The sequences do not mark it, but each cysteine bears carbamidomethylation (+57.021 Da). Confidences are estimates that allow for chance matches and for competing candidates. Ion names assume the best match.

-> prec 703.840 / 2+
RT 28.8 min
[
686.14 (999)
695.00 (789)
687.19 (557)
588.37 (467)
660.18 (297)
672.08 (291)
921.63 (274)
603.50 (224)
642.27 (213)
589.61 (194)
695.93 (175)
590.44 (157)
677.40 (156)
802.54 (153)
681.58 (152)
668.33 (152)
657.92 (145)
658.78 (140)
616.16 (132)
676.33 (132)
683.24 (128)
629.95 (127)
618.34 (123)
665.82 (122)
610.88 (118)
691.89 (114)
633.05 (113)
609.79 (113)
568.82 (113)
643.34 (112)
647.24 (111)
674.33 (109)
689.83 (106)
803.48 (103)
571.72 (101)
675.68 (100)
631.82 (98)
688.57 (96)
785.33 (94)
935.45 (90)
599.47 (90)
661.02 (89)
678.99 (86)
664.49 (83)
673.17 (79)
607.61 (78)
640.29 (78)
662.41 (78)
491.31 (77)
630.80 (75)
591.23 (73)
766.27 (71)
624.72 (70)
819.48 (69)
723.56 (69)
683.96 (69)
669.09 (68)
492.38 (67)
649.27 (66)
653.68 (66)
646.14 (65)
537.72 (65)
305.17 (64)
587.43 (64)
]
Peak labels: y3 +GTK 305.17, y4 +W 491.31, y5 +P 588.37, y8 +SM[Oxidation]V 921.63, y11++ +NGL 603.50, b8 819.48, precursor-H2O++ 695.00
Sequence: SNNGLSM[Oxidation]VPWGTK [0.99]
Bonds covered: 5 of 12; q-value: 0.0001; Stretches of unproven order: S1-N2, N3-L5, S6-V8, G11-K13

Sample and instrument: Sample: Staphylococcus aureus. Recorded for this sample: genotype: srtA deletion; treatment: albumin bait; extract: albumin pull-down. enzyme=trypsin. Fragment spectra were generated by CID and measured on LTQ Orbitrap Elite. Fragment masses are of low resolution, good to about 0.5 m/z.